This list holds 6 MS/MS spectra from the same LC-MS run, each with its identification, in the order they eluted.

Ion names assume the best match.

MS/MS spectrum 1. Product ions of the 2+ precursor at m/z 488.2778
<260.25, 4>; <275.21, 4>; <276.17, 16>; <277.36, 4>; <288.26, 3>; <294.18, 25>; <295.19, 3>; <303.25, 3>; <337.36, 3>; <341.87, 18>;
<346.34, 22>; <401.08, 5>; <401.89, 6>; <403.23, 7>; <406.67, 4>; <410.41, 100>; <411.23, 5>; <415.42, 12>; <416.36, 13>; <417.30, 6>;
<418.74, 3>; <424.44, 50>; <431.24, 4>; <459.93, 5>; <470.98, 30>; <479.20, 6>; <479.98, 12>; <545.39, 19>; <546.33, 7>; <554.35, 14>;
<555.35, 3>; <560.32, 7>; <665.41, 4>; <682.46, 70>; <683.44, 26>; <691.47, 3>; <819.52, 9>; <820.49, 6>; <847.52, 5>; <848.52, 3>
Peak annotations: 303.25 y2; 416.36 y3; 545.39 y4; 682.46 y5; 341.87 y5++; 819.52 y6; 410.41 y6++; 459.93 y7++; 294.18 b3; 431.24 b4; 560.32 b5; 415.42 b7++; 665.41 y5-NH3; 276.17 b3-H2O; 403.23 a4; 546.33 y4 13C; 683.44 y5 13C; 820.49 y6 13C
Candidates, best first:
- GVHHELRK, probability 99%

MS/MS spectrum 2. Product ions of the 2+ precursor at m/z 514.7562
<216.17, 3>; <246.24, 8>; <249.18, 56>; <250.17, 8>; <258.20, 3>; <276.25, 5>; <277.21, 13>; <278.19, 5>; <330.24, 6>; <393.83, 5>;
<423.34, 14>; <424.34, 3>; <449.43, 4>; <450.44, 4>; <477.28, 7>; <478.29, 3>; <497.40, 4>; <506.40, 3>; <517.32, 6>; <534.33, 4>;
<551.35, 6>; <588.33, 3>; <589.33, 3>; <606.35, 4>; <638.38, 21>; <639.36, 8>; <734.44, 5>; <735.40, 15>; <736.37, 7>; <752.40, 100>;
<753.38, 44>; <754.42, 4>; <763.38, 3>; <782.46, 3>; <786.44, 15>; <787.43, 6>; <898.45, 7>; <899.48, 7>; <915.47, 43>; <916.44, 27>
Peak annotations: 276.25 y2; 423.34 y3; 551.35 y4; 638.38 y5; 752.40 y6; 915.47 y7; 277.21 b2; 478.29 b4; 606.35 b5; 258.20 y2-H2O; 534.33 y4-NH3; 734.44 y6-H2O; 898.45 y7-NH3; 588.33 b5-H2O; 249.18 a2; 735.40 b6-H2O or y6-NH3; 424.34 y3 13C; 639.36 y5 13C; 916.44 y7 13C
Candidates, best first:
- LYNSQFEK, probability 99%

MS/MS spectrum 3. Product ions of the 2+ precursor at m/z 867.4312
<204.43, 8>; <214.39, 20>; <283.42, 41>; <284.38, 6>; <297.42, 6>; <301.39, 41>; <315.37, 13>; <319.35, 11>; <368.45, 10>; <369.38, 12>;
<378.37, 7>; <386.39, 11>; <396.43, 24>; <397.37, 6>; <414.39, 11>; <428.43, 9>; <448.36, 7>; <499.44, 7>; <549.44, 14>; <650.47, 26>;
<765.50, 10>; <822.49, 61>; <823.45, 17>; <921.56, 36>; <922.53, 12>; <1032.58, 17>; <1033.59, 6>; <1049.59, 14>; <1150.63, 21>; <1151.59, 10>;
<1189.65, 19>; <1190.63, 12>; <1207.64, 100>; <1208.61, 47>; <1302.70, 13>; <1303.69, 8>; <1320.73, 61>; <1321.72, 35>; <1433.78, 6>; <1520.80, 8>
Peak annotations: 204.43 y2; 319.35 y3; 448.36 y4; 549.44 y5; 650.47 y6; 765.50 y7; 822.49 y8; 921.56 y9; 1049.59 y10; 1150.63 y11; 1207.64 y12; 1320.73 y13; 1433.78 y14; 1520.80 y15; 214.39 b2; 301.39 b3; 414.39 b4; 1032.58 y10-NH3; 1189.65 y12-H2O; 1302.70 y13-H2O; 283.42 b3-H2O; 396.43 b4-H2O; 386.39 a4; 499.44 a5; 823.45 y8 13C; 922.53 y9 13C; 1033.59 y10-NH3 13C; 1151.59 y11 13C; 1208.61 y12 13C; 1303.69 y13-H2O 13C; 1321.72 y13 13C
Candidates, best first:
- VNSILGTQVGDTTEDGK, probability 99%

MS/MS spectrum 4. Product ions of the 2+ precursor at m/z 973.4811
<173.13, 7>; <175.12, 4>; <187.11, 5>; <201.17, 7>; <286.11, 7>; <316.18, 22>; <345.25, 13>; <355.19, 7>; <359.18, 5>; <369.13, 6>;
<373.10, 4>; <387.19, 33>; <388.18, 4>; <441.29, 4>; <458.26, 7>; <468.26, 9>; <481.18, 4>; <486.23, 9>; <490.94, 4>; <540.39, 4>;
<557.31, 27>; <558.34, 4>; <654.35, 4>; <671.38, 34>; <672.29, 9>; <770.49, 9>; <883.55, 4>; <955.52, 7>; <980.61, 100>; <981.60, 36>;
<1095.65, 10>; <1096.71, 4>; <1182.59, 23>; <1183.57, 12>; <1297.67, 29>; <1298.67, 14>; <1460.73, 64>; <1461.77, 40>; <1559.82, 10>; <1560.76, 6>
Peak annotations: 175.12 y1; 345.25 y3; 557.31 y5; 671.38 y6; 770.49 y7; 883.55 y8; 980.61 y9; 490.94 y9++; 1095.65 y10; 1182.59 y11; 1297.67 y12; 1460.73 y13; 1559.82 y14; 201.17 b2; 316.18 b3; 387.19 b4; 486.23 b5; 540.39 y5-NH3; 654.35 y6-NH3; 369.13 b4-H2O; 468.26 b5-H2O; 173.13 a2; 359.18 a4; 458.26 a5; 388.18 b4 13C; 558.34 y5 13C; 672.29 y6 13C; 981.60 y9 13C; 1096.71 y10 13C; 1183.57 y11 13C; 1298.67 y12 13C; 1461.77 y13 13C; 1560.76 y14 13C
Candidates, best first:
- SIDAVYDSDPLVNPDAVR, probability 99%

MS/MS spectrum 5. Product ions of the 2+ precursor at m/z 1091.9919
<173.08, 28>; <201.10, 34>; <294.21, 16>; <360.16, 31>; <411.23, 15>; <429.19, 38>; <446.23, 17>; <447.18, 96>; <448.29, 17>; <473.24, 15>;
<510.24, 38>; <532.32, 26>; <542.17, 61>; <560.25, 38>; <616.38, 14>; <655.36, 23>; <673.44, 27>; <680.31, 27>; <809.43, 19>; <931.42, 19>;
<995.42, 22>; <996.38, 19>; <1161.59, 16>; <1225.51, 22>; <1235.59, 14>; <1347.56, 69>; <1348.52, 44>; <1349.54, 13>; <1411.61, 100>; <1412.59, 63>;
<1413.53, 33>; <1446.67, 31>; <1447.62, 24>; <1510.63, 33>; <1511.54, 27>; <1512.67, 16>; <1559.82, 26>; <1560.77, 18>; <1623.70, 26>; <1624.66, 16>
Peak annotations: 294.21 y2; 510.24 y4; 680.31 y6; 809.43 y7; 995.42 y9; 1225.51 y11; 1411.61 y13; 1510.63 y14; 1623.70 y15; 201.10 b2; 447.18 b4; 560.25 b5; 673.44 b6; 429.19 b4-H2O; 542.17 b5-H2O; 655.36 b6-H2O; 173.08 a2; 532.32 a5; 448.29 b4 13C; 1412.59 y13 13C; 1511.54 y14 13C; 1624.66 y15 13C
Candidates, best first:
- SIMDILVGEDDGEEGLSEM(+15.99)K, probability 99%

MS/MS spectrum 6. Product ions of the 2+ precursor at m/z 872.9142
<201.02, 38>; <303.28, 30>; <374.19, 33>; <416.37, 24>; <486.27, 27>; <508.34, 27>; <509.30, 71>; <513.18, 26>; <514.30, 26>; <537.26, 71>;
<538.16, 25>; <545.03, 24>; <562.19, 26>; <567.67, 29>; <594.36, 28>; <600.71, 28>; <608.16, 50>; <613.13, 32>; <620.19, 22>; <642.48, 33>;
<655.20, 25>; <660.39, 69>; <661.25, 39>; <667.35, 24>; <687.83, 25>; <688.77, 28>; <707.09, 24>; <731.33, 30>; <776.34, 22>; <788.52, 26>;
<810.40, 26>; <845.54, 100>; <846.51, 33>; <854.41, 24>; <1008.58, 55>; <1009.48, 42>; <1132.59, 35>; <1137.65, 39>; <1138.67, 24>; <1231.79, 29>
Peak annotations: 303.28 y3; 416.37 y4; 660.39 y6; 788.52 y8; 845.54 y9; 1008.58 y10; 1137.65 y11; 374.19 b3; 537.26 b4; 608.16 b5; 642.48 y6-H2O; 538.16 b4 13C; 661.25 y6 13C; 846.51 y9 13C; 1009.48 y10 13C; 1138.67 y11 13C
Candidates, best first:
- (-17.03)-QFDYAEYGGAPFLGVK, probability 99%

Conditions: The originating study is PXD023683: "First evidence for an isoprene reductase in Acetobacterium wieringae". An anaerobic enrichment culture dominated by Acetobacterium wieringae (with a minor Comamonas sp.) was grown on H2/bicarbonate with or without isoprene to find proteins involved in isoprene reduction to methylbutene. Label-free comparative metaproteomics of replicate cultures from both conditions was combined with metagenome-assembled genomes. Proteolytic enzyme: trypsin. Acquisition: HCD on Orbitrap Fusion Lumos. Fragments were measured at unit resolution, so match them within 0.5 m/z.